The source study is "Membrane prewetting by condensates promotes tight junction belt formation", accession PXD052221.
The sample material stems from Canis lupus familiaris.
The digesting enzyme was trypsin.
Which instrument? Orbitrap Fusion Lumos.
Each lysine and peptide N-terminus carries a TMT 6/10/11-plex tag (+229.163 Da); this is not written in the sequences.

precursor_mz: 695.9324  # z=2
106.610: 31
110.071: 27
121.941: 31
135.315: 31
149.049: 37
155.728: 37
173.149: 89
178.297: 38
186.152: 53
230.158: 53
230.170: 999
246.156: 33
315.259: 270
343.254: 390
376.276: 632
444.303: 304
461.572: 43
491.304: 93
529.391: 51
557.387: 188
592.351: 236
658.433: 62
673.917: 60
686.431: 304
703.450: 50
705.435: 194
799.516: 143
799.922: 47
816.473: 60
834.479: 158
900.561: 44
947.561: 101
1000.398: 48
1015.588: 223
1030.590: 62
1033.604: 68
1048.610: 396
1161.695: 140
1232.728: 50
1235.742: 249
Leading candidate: ITLELTDK
ID confidence: 0.99
Calculated mass: 1389.8485 Da
Precursor error: +1.3 ppm
Share of listed intensity explained: 80%
Bonds covered: 7 of 7
Source protein: A-kinase anchoring protein 9 (AKAP9, A0A8C0T9C7)
Location: 334-341
Protein's organism: Canis lupus
Observed mass: 1389.850 Da
Ions assigned:
ion	m/z
intact tag	230.170
a1+	315.259
b1+	343.254
y1+	376.276
b2+	444.303
y2+	491.304
a3+	529.391
b3+	557.387
y3+	592.351
a4+	658.433
b4+	686.431
y4+	705.435
b5+	799.516
y5-H2O+	816.473
y5+	834.479
b6+	900.561
y6+	947.561
b7+	1015.588
y7-H2O+	1030.590
y7+	1048.610